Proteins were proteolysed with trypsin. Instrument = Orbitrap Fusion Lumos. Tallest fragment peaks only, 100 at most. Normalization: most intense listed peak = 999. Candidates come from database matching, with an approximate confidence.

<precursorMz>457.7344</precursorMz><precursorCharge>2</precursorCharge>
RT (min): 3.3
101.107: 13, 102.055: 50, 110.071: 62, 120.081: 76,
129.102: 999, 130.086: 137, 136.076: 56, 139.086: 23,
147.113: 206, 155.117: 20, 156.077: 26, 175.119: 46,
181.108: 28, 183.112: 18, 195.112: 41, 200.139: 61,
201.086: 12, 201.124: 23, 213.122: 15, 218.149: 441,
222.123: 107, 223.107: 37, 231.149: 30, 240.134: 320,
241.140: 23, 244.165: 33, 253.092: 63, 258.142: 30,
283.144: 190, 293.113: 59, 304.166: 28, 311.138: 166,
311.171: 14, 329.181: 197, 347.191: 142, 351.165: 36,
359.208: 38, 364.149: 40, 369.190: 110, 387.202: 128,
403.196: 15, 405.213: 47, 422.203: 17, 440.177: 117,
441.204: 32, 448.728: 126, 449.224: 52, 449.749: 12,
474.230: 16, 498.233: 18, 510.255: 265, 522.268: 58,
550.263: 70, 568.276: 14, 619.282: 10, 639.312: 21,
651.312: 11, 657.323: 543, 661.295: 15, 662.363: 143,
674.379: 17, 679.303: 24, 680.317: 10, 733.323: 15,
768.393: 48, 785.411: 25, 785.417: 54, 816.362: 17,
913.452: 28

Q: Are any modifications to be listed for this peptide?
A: No modification to report.

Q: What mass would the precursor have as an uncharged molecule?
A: 913.454 Da; that is (m/z − 1.00728) times 2.

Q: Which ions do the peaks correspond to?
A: 147.113 (y1+ +K), 218.149 (y2+ +A), 347.191 (y3+ +E), 510.255 (y4+ +Y), 657.323 (y5+ +F), 785.417 (y6+ +K), 258.142 (b2+ +EK), 405.213 (b3+ +F), 568.276 (b4+ +Y), 129.102 (y1-H2O+), 130.086 (y1-NH3+), 200.139 (y2-H2O+), 201.124 (y2-NH3+), 329.181 (y3-H2O+), 639.312 (y5-H2O+), 768.393 (y6-NH3+), 240.134 (b2-H2O+), 387.202 (b3-H2O+), 550.263 (b4-H2O+), 679.303 (b5-H2O+), 102.055 (a1+), 448.728 (prec-H2O++), 449.224 (prec-NH3++), 201.086 (internal EA), 283.144 (internal FY-CO), 293.113 (internal YE), 311.138 (internal FY), 364.149 (internal YEA), 440.177 (internal FYE), 101.107 (imm. K), 120.081 (imm. F), 136.076 (imm. Y), 241.140 (b2-H2O+ isotope)

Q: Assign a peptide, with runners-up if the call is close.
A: EKFYEAK
Confidence: very strong

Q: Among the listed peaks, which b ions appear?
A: b2, b3 and b4.

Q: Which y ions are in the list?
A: y1, y2, y3, y4, y5 and y6.

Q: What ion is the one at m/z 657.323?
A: For m/z 657.323, the assignment is y5+: the last 5 residues (FYEAK), charge 1+.

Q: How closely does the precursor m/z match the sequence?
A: The computed m/z is 457.7345; the error is therefore -0.3 ppm.